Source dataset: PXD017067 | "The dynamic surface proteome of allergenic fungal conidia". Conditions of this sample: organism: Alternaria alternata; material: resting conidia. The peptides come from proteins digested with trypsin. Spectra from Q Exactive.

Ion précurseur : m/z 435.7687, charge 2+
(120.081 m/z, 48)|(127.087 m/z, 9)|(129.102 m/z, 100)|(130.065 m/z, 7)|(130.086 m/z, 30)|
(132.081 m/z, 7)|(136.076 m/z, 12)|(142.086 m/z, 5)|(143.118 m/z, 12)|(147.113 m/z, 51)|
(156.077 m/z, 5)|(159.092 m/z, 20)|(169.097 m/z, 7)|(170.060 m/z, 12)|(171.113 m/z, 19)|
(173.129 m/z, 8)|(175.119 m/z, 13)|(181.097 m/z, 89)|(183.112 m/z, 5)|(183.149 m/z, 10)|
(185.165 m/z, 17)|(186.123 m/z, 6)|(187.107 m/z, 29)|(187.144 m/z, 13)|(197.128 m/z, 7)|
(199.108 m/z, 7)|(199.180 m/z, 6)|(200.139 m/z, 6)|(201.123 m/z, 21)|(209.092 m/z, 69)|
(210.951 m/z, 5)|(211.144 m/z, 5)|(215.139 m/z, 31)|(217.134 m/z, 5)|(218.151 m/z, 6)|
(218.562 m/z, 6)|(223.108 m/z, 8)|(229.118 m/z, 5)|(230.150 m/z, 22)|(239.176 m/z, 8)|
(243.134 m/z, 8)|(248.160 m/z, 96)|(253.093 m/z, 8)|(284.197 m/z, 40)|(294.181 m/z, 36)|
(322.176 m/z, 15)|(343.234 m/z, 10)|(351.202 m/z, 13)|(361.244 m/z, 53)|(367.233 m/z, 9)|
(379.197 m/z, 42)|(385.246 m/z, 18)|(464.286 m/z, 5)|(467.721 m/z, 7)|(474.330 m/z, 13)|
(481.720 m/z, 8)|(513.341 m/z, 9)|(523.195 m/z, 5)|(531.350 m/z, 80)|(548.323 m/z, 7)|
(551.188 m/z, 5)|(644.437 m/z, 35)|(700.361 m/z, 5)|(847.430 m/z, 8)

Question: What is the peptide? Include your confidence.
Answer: EPLGLLTK
Match confidence: 0.99

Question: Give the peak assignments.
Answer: y1-H2O (129.102), y2 (248.160), y5 (531.350), b2-H2O (209.092), y3 (361.244), y1 (147.113), b4-H2O (379.197), internal LGL (284.197), y6 (644.437), internal LT (215.139), y1-NH3 (130.086), y2-H2O (230.150), internal LG (171.113), internal GLLT (385.246), b3-H2O (322.176), y4 (474.330), internal LT-CO (187.144), internal LG-CO (143.118), internal PL-CO (183.149), y3-H2O (343.234), y5-H2O (513.341), internal LT-H2O (197.128), a2 (199.108), internal PL (211.144)

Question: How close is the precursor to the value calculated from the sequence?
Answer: The m/z calculates to 435.7684, so the error is +0.7 ppm.

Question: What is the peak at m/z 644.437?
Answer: At m/z 644.437: y6, corresponding to the last 6 residues (LGLLTK), charge 1+.

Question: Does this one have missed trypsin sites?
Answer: Zero missed sites.

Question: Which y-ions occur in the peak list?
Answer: y1, y2, y3, y4, y5 and y6.